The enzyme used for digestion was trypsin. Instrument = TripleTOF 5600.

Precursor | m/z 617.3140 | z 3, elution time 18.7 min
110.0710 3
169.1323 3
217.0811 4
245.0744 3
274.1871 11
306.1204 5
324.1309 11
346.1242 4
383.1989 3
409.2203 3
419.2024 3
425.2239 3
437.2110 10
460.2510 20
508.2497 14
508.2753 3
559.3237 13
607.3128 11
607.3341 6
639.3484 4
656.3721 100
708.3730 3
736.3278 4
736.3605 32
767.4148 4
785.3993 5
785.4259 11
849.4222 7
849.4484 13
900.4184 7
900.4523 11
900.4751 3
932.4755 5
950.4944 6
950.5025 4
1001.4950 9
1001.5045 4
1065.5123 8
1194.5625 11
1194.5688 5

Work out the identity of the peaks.
y2 +VR: 274.1871
y4 +GE: 460.2510
y5 +V: 559.3237
y6 +P: 656.3721
y7 +E: 785.4259
y8 +D: 900.4523
y9 +T: 1001.4950
b3 +ADH: 324.1309
b4 +L: 437.2110
b5 +A: 508.2497
b6 +V: 607.3128
b7 +E: 736.3605
b8 +I: 849.4484
b8^2+: 425.2239
b9 +T: 950.4944
b10 +D: 1065.5123
b11 +E: 1194.5625
y6-NH3: 639.3484
y7-H2O: 767.4148
b3-H2O: 306.1204
b4-H2O: 419.2024
b9-H2O: 932.4755
a4: 409.2203
TD internal: 217.0811
DE internal: 245.0744
TDE internal: 346.1242
imm. H: 110.0710

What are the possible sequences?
{"ADHLAVEITDEPVGEVR": 0.99}

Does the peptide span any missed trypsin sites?
Zero missed sites.